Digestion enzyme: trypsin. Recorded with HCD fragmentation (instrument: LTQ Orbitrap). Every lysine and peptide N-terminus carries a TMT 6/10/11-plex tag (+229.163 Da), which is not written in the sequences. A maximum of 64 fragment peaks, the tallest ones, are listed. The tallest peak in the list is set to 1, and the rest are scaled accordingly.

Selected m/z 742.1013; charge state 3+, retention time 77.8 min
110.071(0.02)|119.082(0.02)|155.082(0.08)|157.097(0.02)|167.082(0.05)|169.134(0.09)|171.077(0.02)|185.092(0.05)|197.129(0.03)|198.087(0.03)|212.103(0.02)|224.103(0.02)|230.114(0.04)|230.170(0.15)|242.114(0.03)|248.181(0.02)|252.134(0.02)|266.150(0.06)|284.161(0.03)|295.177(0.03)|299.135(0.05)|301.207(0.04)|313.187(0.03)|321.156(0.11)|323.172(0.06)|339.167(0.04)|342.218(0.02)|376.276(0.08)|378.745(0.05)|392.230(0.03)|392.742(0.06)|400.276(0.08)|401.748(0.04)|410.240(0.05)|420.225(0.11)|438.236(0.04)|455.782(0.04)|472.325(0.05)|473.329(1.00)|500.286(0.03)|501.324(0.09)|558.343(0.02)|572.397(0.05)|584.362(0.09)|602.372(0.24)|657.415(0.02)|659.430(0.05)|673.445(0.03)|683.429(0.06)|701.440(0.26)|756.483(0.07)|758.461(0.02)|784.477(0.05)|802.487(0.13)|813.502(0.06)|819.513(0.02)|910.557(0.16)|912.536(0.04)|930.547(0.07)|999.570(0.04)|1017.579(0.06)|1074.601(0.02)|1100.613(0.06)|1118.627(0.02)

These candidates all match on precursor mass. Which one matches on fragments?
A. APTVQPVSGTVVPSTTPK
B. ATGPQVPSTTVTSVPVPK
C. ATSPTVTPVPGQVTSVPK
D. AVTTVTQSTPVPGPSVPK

Selected: D, AVTTVTQSTPVPGPSVPK. Tally of matched b and y ions: 3 for A, 4 for B, 5 for C and 18 for D.

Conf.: 99%
Ion assignments: {"y2": 473.329, "b5": 701.440, "b4": 602.372, "y7": 910.557, "cleaved tag": 230.170, "b6": 802.487, "b3": 501.324, "b4-18": 584.362, "internal-PV-28": 169.134, "y1": 376.276, "b2": 400.276, "internal-PG": 155.082, "y5": 756.483, "b7": 930.547, "b5-18": 683.429, "internal-PSV-18": 266.150, "b8": 1017.579, "b9-18": 1100.613, "y6": 813.502, "y5^2": 378.745, "y3": 572.397, "b6-18": 784.477, "internal-PS": 185.092, "internal-PS-18": 167.082, "y4": 659.430, "internal-PGPS": 339.167, "y7^2": 455.782, "b1": 301.207, "internal-TQ": 230.114, "internal-PGPSV": 438.236, "b8-18": 999.570, "b7-18": 912.536, "a5": 673.445, "internal-GPS": 242.114, "internal-PSV": 284.161, "internal-PV": 197.129, "internal-GPS-18": 224.103, "internal-TQ-18": 212.103, "internal-PGP": 252.134, "b9": 1118.627, "internal-PS-28": 157.097}